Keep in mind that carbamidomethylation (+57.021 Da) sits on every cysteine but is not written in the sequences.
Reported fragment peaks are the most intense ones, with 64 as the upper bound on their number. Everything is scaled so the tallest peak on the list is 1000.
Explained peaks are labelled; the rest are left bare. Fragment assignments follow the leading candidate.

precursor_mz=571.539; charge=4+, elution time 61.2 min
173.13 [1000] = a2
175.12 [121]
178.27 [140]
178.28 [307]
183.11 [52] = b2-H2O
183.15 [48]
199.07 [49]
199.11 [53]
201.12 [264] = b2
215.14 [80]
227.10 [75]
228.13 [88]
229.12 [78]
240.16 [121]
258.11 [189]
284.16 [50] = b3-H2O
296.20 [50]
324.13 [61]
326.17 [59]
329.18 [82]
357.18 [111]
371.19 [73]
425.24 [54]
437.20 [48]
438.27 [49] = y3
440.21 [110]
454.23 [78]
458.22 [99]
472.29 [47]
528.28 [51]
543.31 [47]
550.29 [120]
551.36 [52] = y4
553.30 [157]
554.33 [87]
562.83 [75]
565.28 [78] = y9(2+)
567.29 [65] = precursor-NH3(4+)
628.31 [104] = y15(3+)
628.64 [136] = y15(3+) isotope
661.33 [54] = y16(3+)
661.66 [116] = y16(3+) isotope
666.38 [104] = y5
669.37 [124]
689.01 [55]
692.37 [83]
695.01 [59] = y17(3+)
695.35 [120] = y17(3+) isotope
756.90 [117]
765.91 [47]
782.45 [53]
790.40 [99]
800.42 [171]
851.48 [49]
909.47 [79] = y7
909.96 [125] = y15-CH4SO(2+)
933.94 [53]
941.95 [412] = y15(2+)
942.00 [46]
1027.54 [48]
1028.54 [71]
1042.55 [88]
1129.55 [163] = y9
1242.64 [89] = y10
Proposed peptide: SLTVNM[Oxidation]EHLIGYNEDIYKK
Assignment confidence: 0.90
Also possible: SLTVNMEH[Oxidation]LIGYNEDIYKK - 0.10
Localization is not certain.
Modifications: oxidation on M6
Elemental formula: C101H159N25O33S
Share of listed intensity explained: 45%
Bond coverage: 9 of 18
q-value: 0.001
Taxon: Saccharomyces cerevisiae
Termini: one end was not made by the enzyme

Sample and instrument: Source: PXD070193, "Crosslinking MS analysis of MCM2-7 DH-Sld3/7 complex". The biological source of the sample is Saccharomyces cerevisiae. Experimental condition: run type: fraction series; material: purified MCM2-7 double hexamer-Sld3/Sld7 protein complex; treatment: BS3 crosslinking; dose: 5 mM BS3; extract: tryptic peptides, size exclusion enriched crosslinked peptides; fraction: SEC fraction 9. Enzyme: trypsin. Note that the instrument was Orbitrap Fusion Lumos.